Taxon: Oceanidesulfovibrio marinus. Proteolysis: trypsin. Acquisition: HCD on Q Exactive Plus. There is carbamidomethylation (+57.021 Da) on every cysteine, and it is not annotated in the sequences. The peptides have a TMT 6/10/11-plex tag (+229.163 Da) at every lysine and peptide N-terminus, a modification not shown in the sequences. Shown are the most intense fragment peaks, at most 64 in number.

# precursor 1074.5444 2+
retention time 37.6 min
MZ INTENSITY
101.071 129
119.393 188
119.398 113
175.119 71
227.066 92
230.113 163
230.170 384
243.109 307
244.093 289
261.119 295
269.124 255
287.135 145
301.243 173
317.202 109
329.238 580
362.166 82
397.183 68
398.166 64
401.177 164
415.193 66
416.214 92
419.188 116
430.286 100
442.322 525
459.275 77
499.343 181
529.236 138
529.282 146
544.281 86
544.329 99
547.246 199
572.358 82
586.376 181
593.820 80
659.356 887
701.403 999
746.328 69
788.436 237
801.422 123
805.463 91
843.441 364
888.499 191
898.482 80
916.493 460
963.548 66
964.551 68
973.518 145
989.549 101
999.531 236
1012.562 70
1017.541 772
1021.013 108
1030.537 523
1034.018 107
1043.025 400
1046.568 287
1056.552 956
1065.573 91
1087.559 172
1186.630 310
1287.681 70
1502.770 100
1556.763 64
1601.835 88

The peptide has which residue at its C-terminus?
N, that is, asparagine.

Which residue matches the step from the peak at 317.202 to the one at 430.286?
Gap: 113.084 | Match: leucine or isoleucine (L/I) | Residue mass: 113.084

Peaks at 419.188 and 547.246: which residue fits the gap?
Between the peaks lies a gap of 128.058, matching glutamine (Q), for which the residue mass is 128.059.

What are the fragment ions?
immonium Q (101.071), tag ion (230.170), y2-H2O (243.109), y2-NH3 (244.093), y2 (261.119), QGT-H2O internal (269.124), QGT internal (287.135), b1 (317.202), y3 (362.166), y4-H2O (401.177), QGTQ internal (415.193), VTTN internal (416.214), y4 (419.188), b2 (430.286), y5-H2O (529.236), b3 (544.329), y5 (547.246), b4 (659.356), b6 (843.441), b8 (1087.559), b9 (1186.630), b10 (1287.681), b12 (1502.770), b13 (1601.835)

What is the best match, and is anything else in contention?
SINDPSPFVTTNVQGTQN
Assignment confidence: very high, 99%
Could also be: nothing close

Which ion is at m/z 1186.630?
The ion at m/z 1186.630 is b9, corresponding to the first 9 residues (SINDPSPFV), charge 1+.

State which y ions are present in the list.
y2, y3, y4 and y5.

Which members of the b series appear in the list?
b1, b2, b3, b4, b6, b8, b9, b10, b12 and b13.